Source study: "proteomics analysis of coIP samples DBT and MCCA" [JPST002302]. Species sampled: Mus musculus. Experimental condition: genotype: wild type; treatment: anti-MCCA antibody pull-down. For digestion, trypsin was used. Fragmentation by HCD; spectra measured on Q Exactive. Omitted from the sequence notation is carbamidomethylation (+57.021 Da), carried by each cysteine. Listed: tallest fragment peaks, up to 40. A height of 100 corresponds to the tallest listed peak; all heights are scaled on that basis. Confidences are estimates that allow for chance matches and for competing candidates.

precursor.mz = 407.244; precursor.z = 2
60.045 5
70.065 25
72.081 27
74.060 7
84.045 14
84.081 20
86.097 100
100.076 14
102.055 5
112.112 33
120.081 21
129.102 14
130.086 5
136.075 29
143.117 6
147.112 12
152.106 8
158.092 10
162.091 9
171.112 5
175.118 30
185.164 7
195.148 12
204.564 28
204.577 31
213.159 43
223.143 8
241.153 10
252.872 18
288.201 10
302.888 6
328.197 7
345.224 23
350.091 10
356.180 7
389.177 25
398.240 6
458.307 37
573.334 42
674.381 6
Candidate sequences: {"(+26.02)-LTDIGIR": "fairly confident"}
Modifications: an acetaldehyde adduct on the N-terminus
Cleavages seen: 6 of 6
Measured neutral mass: 812.473 Da
Order not fixed by the main ion series: none
Annotated peaks:
imm. L/I 86.097
a2 213.159
y5 573.334
y4 458.307
a1 112.112
y1 175.118
y3 345.224
y1-NH3 158.092
b2 241.153
y2 288.201
b2-H2O 223.143
b3 356.180
imm. T 74.060
y3-NH3 328.197
precursor-H2O^2 398.240
y6 674.381
internal IG-CO 143.117
internal IG 171.112